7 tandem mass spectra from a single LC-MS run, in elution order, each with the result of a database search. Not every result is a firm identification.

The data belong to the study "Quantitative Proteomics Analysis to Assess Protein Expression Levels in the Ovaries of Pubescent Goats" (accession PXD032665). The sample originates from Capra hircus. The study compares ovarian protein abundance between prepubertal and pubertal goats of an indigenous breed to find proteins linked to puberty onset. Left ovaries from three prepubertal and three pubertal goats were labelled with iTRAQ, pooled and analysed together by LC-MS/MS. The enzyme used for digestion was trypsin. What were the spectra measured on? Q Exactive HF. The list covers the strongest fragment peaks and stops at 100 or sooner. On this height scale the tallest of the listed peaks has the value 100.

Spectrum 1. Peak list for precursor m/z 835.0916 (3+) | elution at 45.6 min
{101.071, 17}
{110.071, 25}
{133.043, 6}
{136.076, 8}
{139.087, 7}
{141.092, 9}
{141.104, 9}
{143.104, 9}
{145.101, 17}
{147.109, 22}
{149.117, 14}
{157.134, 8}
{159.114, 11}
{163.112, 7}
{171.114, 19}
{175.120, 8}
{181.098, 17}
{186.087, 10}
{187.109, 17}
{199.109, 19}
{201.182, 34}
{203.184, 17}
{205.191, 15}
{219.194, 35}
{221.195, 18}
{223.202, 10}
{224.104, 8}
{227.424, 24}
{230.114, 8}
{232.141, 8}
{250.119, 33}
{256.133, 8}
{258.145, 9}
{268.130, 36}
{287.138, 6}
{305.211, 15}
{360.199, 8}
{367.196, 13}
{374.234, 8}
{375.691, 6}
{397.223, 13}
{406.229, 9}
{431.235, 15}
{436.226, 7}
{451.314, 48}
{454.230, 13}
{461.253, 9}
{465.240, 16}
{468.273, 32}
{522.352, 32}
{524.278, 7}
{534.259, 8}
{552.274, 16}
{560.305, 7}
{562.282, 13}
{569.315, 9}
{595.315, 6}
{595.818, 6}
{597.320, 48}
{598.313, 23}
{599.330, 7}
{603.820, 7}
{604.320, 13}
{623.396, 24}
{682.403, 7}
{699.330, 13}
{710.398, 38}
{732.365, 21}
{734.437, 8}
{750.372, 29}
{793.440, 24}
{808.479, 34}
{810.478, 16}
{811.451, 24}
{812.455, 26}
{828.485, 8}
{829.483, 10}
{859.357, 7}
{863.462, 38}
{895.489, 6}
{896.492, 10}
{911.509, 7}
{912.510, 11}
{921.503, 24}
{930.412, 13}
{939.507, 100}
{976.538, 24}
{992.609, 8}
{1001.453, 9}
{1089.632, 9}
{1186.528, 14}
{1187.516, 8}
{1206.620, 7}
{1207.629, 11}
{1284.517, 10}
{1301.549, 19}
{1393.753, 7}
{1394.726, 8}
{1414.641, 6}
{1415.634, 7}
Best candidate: [iTRAQ8plex]-C[Carbamidomethyl]SPTLLLLN[Deamidated]GQAAC[Carbamidomethyl]HMAQGR
Assignment confidence: fairly high
Formula: C97[13C]7H175N32[15N]O32S3 | Calculated monoisotopic mass: 2502.2448 Da | Precursor neutral mass: 2502.253 Da | Stretches of unproven order: P3-T4, G10-Q11
Fragment matches: b(5) 863.462 | b(4) 750.372 | imm H 110.071 | b(6) 976.538 | b(4)-H2O 732.365 | y(12) 1301.549 | imm Q 101.071 | b(2) 552.274 | b(1) 465.240 | cleaved tag 305.211 | y(4) 431.235 | y(11) 1186.528 | y(5) 562.282 | y(6) 699.330 | y(8) 930.412 | y(12)-NH3 1284.517 | y(9) 1001.453 | b(7) 1089.632 | y(3) 360.199 | y(2) 232.141 | b(2)-H2O 534.259 | y(1) 175.120 | y(7) 859.357 | y(13) iso1 1415.634 | a(2) 524.278 | y(13) 1414.641 | imm C(cam) 133.043

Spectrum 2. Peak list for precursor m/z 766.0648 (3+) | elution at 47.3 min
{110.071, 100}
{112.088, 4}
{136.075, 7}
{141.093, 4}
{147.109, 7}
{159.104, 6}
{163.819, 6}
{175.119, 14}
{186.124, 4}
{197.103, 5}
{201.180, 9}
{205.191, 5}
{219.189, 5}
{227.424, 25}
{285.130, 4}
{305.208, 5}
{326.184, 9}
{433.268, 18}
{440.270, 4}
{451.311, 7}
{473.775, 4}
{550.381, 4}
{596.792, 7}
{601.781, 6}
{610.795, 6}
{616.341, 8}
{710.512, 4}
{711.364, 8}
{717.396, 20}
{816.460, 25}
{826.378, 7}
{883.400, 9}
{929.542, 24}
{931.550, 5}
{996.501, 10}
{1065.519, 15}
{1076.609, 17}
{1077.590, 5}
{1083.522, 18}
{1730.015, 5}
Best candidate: [iTRAQ8plex]-QYN[Deamidated]DGLSHFIVTSVSPAR
Assignment confidence: fairly high
Formula: C95[13C]7H158N27[15N]O32 | Calculated monoisotopic mass: 2295.1802 Da | Precursor neutral mass: 2295.173 Da | Stretches of unproven order: Y2-N3, S13-A17
Fragment matches: imm H 110.071 | y(8) 816.460 | y(9) 929.542 | y(7) 717.396 | b(1) 433.268 | b(7) 1083.522 | y(10) 1076.609 | b(7)-H2O 1065.519 | y(1) 175.119 | b(6) 996.501 | y(3)-NH3 326.184 | b(5) 883.400 | b(3) 711.364 | y(6) 616.341 | b(4) 826.378 | imm Y 136.075 | b(8)²⁺ 610.795 | b(8)-H2O²⁺ 601.781 | imm R-NH3 112.088

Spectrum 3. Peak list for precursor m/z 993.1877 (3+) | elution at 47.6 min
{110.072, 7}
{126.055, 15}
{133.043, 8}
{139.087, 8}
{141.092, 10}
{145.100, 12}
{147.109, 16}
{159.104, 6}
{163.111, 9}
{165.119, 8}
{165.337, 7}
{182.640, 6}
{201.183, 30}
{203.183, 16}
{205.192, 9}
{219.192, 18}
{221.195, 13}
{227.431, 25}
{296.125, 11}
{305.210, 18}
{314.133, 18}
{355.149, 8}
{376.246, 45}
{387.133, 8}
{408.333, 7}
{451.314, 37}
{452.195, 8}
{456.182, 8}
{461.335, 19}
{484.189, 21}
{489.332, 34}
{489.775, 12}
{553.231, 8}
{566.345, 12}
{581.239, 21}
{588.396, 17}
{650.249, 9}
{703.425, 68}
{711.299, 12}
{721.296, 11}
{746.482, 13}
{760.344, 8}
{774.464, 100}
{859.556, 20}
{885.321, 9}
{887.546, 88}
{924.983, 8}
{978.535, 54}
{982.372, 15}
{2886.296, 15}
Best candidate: [iTRAQ8plex]-AIVDALPPPC[Carbamidomethyl]ESAC[Carbamidomethyl]TIPTDVDK[iTRAQ8plex]
Assignment confidence: fairly high
Formula: C115[13C]14H213N31[15N]2O42S2 | Calculated monoisotopic mass: 2976.5398 Da | Precursor neutral mass: 2976.541 Da | Stretches of unproven order: P7-I16, P17-V20
Fragment matches: b(5) 774.464 | b(6) 887.546 | b(4) 703.425 | y(6) 978.535 | b(1) 376.246 | y(1) 451.314 | b(2) 489.332 | internal PPPC[Carbamidomethyl]E 581.239 | a(6) 859.556 | a(2) 461.335 | internal PTD 314.133 | cleaved tag 305.210 | b(3) 588.396 | y(2) 566.345 | y(6)²⁺ 489.775 | internal PTD-H2O 296.125 | internal PPPC[Carbamidomethyl] 452.195 | internal PC[Carbamidomethyl]E 387.133 | imm C(cam) 133.043

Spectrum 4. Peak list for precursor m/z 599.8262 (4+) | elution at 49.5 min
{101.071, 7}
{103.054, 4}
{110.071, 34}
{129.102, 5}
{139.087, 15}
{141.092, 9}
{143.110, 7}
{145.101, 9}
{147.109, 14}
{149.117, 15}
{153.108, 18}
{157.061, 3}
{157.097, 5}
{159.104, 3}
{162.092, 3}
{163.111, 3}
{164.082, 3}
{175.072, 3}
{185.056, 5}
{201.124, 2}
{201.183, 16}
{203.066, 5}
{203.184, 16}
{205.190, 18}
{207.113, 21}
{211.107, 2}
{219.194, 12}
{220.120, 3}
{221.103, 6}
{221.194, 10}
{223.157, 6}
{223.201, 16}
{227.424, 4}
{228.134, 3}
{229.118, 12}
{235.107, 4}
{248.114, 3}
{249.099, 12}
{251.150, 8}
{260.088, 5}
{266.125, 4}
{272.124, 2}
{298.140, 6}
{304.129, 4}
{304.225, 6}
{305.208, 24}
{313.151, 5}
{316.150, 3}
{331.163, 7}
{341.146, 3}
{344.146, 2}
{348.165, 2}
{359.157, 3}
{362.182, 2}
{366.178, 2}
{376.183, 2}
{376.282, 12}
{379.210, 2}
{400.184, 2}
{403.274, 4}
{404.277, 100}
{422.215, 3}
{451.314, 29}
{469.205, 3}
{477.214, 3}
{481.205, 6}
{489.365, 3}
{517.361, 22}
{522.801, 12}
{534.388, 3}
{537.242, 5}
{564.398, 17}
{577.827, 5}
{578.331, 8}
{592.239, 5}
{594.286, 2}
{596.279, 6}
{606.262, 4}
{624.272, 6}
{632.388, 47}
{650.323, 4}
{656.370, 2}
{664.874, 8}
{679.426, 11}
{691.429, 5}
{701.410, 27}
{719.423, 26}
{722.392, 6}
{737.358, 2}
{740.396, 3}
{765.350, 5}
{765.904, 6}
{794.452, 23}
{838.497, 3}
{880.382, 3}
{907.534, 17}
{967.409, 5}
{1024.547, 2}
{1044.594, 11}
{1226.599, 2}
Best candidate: [iTRAQ8plex]-VLDSFSN[Deamidated]GVQHLDDLK[iTRAQ8plex]
Assignment confidence: fairly high
Formula: C92[13C]14H170N26[15N]2O34 | Calculated monoisotopic mass: 2395.2845 Da | Precursor neutral mass: 2395.276 Da | Stretches of unproven order: G8-Q10
Fragment matches: b(1) 404.277 | b(3) 632.388 | imm H 110.071 | y(1) 451.314 | b(4)-H2O 701.410 | b(4) 719.423 | y(4) 794.452 | b(2) 517.361 | internal SF-CO 207.113 | y(5) 907.534 | y(2) 564.398 | a(1) 376.282 | y(6)²⁺ 522.801 | internal LD 229.118 | y(3) 679.426 | y(6) 1044.594 | y(9)²⁺ 664.874 | internal HL 251.150 | imm Q 101.071 | internal HLDD 481.205 | y(10)²⁺ 722.392 | y(11)²⁺ 765.904 | internal LDS-H2O 298.140 | a(4) 691.429 | internal DS 203.066 | internal DS-H2O 185.056 | internal GV 157.097 | y(7)-H2O²⁺ 577.827 | internal SN[Deamidated]G 260.088 | internal GV-CO 129.102 | internal SF 235.107 | internal QH 266.125 | internal GVQH 422.215 | internal SN[Deamidated]GV 359.157 | internal VQ 228.134 | a(2) 489.365 | internal LDS 316.150 | internal DS-CO 175.072 | internal HLD 366.178 | internal LD-CO 201.124 | internal N[Deamidated]GV 272.124 | internal LDD 344.146 | internal N[Deamidated]GVQ 400.184 | internal QHL 379.210

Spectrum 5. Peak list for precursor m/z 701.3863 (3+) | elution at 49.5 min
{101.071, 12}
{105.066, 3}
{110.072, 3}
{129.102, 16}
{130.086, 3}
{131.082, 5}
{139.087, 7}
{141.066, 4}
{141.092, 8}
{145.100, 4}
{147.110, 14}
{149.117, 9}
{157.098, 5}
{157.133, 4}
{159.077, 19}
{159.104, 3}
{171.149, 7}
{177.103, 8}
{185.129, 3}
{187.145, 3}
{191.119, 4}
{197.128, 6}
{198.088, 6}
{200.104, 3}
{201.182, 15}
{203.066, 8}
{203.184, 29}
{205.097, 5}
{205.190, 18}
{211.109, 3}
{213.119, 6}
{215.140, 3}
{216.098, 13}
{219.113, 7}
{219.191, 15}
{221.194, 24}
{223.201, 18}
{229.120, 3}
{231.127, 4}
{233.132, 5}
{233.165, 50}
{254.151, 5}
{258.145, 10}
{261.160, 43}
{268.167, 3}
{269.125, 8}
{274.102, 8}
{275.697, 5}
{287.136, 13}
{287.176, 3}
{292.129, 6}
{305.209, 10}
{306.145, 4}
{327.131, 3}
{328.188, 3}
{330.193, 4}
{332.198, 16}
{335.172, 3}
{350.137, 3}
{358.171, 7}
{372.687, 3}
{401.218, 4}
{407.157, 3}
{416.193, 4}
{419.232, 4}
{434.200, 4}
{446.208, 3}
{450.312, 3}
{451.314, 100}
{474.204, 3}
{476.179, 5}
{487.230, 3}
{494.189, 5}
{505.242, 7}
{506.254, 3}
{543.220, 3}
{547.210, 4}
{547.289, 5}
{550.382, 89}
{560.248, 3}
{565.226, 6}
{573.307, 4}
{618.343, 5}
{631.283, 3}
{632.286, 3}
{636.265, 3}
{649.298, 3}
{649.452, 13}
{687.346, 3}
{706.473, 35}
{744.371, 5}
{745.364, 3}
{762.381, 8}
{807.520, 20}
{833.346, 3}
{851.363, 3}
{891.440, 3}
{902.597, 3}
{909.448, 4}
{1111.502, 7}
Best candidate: IFASQASGFSDALTGVVK[iTRAQ8plex]
Assignment confidence: high
Formula: C88[13C]7H152N23[15N]O29 | Calculated monoisotopic mass: 2101.1362 Da | Precursor neutral mass: 2101.137 Da | Stretches of unproven order: I1-F2, A6-G8, S10-D11, A12-L13
Fragment matches: y(1) 451.314 | y(2) 550.382 | a(2) 233.165 | b(2) 261.160 | y(4) 706.473 | y(5) 807.520 | internal AS 159.077 | b(3) 332.198 | internal GV-CO 129.102 | internal SQ 216.098 | internal ASQ 287.136 | y(3) 649.452 | imm Q 101.071 | internal TGV 258.145 | b(8) 762.381 | internal ASQ-H2O 269.125 | internal GF-CO 177.103 | internal SD 203.066 | internal SDA 274.102 | internal FA 219.113 | internal ASQA 358.171 | b(11) 1111.502 | internal SQ-H2O 198.088 | internal SGF 292.129 | internal LT-H2O 197.128 | b(8)-H2O 744.371 | internal GV 157.098 | b(5) 547.289 | internal GF 205.097 | y(2)²⁺ 275.697 | internal AS-CO 131.082 | internal FA-CO 191.119 | b(4)-H2O 401.218 | internal FASQ 434.200 | internal AL-CO 157.133 | b(4) 419.232 | b(9) 909.448 | internal FAS 306.145 | internal AS-H2O 141.066 | b(8)-NH3 745.364 | b(7)-H2O 687.346 | internal GFSD 407.157 | internal LT 215.140 | internal AL 185.129 | internal QA 200.104 | b(9)-H2O 891.440 | internal LT-CO 187.145 | internal FSD 350.137 | y(6)-H2O 902.597

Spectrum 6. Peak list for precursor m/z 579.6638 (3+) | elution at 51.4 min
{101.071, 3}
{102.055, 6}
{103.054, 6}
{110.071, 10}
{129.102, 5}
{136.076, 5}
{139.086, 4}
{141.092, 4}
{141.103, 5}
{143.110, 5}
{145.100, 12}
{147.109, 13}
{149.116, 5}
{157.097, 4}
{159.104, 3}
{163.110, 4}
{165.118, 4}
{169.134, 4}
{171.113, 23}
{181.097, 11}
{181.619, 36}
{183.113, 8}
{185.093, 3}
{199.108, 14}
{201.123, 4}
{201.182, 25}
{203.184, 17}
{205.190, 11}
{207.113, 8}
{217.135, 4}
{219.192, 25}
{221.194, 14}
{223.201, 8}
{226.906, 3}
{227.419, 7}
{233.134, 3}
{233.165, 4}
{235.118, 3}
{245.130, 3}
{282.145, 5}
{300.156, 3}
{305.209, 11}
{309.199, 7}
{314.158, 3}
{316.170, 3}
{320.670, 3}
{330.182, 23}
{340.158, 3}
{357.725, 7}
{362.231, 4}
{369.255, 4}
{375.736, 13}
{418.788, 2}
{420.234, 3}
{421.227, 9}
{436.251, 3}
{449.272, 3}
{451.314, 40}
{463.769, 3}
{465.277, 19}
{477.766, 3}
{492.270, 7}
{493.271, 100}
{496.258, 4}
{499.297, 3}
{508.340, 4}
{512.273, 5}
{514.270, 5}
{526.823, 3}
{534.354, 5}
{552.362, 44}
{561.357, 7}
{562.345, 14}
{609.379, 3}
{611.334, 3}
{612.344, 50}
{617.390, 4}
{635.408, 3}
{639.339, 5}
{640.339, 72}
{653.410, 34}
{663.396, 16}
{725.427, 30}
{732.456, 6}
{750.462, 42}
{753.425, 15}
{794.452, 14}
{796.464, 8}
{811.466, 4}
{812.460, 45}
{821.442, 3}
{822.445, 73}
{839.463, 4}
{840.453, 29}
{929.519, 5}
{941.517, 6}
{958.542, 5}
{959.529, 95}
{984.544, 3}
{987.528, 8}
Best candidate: [iTRAQ8plex]-M[Carbamidomethyl]FLSFPTTK[iTRAQ8plex]
Assignment confidence: medium
Precursor neutral mass: 1735.970 Da
Fragment matches: b(1) 493.271 | a(5) 959.529 | b(4)-H2O 822.445 | b(2) 640.339 | a(2) 612.344 | a(4) 812.460 | y(2) 552.362 | y(4) 750.462 | y(1) 451.314 | y(3) 653.410 | a(3) 725.427 | b(4) 840.453 | internal PT-CO 171.113 | a(1) 465.277 | b(3) 753.425 | internal PT 199.108 | y(4)²⁺ 375.736 | internal PT-H2O 181.097 | cleaved tag 305.209 | internal LS-H2O 183.113 | b(5) 987.528 | y(4)-H2O 732.456 | internal PTT-H2O 282.145 | y(2)-H2O 534.354 | internal LS 201.123 | y(3)-H2O 635.408 | y(5)²⁺ 449.272 | internal PTT 300.156

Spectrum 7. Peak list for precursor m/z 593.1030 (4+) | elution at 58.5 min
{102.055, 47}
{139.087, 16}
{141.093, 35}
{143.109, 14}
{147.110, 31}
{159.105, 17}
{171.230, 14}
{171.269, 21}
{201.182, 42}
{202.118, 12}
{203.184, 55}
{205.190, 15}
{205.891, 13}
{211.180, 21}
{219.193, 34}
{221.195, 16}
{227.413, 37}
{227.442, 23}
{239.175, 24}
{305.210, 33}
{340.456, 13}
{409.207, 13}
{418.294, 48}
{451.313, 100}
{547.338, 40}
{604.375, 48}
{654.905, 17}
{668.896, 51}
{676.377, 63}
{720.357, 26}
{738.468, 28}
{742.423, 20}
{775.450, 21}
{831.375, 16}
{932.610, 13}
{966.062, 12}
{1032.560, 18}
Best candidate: [iTRAQ8plex]-LEEVK[iTRAQ8plex]EFFSSLK[iTRAQ8plex] selected as M+1
Assignment confidence: high
Formula: C89[13C]21H178N23[15N]3O30 | Calculated monoisotopic mass: 2367.3818 Da | Precursor neutral mass: 2368.383 Da (M+1 peak) | Stretches of unproven order: S9-L11
Fragment matches: y(1) 451.313 | b(3) 676.377 | b(6)²⁺ 668.896 | b(1) 418.294 | b(5)²⁺ 604.375 | imm E 102.055 | b(2) 547.338 | cleaved tag 305.210 | y(4) 738.468 | b(4) 775.450 | b(7)²⁺ 742.423